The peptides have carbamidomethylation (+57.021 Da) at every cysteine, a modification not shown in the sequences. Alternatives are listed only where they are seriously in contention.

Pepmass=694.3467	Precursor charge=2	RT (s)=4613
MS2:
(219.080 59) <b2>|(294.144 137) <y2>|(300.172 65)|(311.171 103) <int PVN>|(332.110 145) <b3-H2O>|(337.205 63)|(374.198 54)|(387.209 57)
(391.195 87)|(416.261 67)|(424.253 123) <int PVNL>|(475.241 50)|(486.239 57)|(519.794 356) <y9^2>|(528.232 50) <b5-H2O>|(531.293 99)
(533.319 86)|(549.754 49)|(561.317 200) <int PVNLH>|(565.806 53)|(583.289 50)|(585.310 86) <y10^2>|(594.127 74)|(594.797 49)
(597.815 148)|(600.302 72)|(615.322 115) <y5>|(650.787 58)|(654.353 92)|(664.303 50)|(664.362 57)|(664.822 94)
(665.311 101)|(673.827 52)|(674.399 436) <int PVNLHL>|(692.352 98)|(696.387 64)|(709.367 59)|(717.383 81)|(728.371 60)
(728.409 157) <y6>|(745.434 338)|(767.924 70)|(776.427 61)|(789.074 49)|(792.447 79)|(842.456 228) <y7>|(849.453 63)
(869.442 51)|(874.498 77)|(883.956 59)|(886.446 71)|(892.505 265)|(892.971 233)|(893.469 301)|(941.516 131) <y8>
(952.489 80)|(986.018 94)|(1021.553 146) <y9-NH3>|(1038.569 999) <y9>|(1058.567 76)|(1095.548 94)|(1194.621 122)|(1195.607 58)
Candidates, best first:
1. MSMPVNLHLAFQ: 0.99
PTMs: none | Calculated monoisotopic mass: 1386.6788 Da | Matched intensity: 45% | Cleavages seen: 7 of 11 | Measured neutral mass: 1386.679 Da | Order not shown by the fragments: M1-S2, H8-A10, F11-Q12

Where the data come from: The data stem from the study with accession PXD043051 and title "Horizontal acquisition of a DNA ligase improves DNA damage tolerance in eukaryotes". Sampled organism(s): Adineta vaga. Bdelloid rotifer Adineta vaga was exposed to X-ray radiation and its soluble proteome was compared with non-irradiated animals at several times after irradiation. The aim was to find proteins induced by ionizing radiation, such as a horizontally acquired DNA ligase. Sample conditions: material: whole animal soluble protein extract. Proteins were proteolysed with trypsin. The spectra were recorded on timsTOF Pro.